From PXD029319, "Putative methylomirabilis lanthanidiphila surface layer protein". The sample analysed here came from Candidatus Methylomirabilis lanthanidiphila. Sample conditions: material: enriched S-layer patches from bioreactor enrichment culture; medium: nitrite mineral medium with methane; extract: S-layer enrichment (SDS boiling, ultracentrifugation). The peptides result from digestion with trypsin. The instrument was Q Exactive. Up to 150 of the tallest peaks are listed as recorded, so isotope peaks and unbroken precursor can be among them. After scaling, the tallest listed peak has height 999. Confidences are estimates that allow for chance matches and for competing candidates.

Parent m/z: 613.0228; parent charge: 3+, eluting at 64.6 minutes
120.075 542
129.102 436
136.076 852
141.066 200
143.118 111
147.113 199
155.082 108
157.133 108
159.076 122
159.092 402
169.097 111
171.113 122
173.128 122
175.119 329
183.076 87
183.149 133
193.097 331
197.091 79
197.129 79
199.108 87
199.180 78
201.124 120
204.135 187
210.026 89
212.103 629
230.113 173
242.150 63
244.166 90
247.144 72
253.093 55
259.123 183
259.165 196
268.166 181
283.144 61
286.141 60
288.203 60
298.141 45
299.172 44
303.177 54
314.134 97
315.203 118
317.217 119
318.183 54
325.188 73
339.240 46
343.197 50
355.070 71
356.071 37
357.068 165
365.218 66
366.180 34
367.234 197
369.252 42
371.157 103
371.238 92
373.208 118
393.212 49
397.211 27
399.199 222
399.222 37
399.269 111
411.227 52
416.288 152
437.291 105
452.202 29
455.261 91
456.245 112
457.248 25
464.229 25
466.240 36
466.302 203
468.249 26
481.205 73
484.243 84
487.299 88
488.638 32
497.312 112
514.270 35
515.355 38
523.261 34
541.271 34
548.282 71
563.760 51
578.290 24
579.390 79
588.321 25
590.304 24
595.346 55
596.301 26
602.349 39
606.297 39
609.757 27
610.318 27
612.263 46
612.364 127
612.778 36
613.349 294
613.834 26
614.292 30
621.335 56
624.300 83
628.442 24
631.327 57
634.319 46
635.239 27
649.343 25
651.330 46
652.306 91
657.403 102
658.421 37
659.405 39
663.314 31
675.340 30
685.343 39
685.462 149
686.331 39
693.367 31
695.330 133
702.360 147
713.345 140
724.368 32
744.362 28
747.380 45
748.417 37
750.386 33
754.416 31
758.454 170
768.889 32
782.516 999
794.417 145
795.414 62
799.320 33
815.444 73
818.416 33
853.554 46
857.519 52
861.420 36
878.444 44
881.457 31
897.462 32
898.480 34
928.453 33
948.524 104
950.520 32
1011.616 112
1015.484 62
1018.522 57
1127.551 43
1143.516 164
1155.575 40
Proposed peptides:
- GTALPTDGIGTAPGLVVIGK (0.99)
Formula: C82H141N21O26
Error: +5.9 ppm
Explained intensity: 34%
Bond coverage: 14 of 19
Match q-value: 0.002
Source protein: IPTL-CTERM protein sorting domain-containing protein (MELA_00855, A0A564ZIL9)
Protein positions: 186-205
Stretches of unproven order: G1-T2, P5-G8, G10-T11
Assigned peaks:
* 129.10 = y1-H2O
* 141.07 = b2-H2O
* 147.11 = y1
* 159.08 = b2
* 204.14 = y2
* 212.10 = b3-H2O
* 230.11 = b3
* 268.17 = internal-PGL
* 286.14 = internal-DGI
* 314.13 = internal-PTD
* 315.20 = a4
* 317.22 = y3
* 325.19 = b4-H2O
* 343.20 = b4
* 367.23 = internal-PGLV
* 369.25 = internal-GLVV
* 371.16 = internal-PTDG
* 416.29 = y4
* 466.30 = internal-PGLVV
* 484.24 = internal-PTDGI
* 497.31 = y11-H2O^2
* 515.36 = y5
* 579.39 = internal-PGLVVI
* 628.44 = y6
* 685.46 = y7
* 695.33 = b8-H2O
* 713.35 = b8
* 782.52 = y8
* 853.55 = y9
* 1011.62 = y11